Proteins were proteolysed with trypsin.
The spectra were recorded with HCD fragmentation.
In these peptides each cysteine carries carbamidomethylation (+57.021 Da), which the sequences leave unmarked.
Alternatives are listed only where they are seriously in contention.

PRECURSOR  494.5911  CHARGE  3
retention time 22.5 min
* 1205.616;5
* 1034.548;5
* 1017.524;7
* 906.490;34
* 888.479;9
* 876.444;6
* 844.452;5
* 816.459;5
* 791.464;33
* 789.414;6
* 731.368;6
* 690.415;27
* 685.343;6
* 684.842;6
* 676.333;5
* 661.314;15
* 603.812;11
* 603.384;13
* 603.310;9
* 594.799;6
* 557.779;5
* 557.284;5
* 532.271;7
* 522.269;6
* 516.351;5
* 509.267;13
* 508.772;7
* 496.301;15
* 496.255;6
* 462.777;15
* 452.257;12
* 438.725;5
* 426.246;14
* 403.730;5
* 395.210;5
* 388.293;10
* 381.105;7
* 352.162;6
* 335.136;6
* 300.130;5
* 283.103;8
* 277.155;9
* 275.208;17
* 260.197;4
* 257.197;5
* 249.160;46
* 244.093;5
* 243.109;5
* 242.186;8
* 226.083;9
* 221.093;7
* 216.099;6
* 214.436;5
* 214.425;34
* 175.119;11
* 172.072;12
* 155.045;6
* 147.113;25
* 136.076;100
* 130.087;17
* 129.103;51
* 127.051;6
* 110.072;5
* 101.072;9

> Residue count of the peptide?
It has 13 residues.

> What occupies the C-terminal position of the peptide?
Lysine, symbol K.

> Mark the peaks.
Q immonium = 101.072; y1-H2O = 129.103; y1-NH3 = 130.087; Y immonium = 136.076; y1 = 147.113; GN internal = 172.072; SQ internal = 216.099; YG internal = 221.093; LK internal = 242.186; NQ internal = 243.109; QD internal = 244.093; a2 = 249.160; y2-H2O = 257.197; y2 = 275.208; b2 = 277.155; GNQ internal = 300.130; YGN internal = 335.136; y3 = 388.293; y9-H2O++ = 508.772; y9-NH3++ = 509.267; y4 = 516.351; y11-NH3++ = 594.799; y11++ = 603.310; y5 = 603.384; y11++ iso1 = 603.812; y12-NH3++ = 676.333; y12++ = 684.842; y12++ iso1 = 685.343; y6 = 690.415; y7 = 791.464; y8-H2O = 888.479; y8 = 906.490; y9-NH3 = 1017.524; y9 = 1034.548; y11 = 1205.616

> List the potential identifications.
1) IYGNQDTSSQLKK | firm

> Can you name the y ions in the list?
y1, y2, y3, y4, y5, y6, y7, y8, y9, y11 and y12.

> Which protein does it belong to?
Inter-alpha-trypsin inhibitor heavy chain H2 (ITIH2, P19823, Homo sapiens), residues 476 to 488.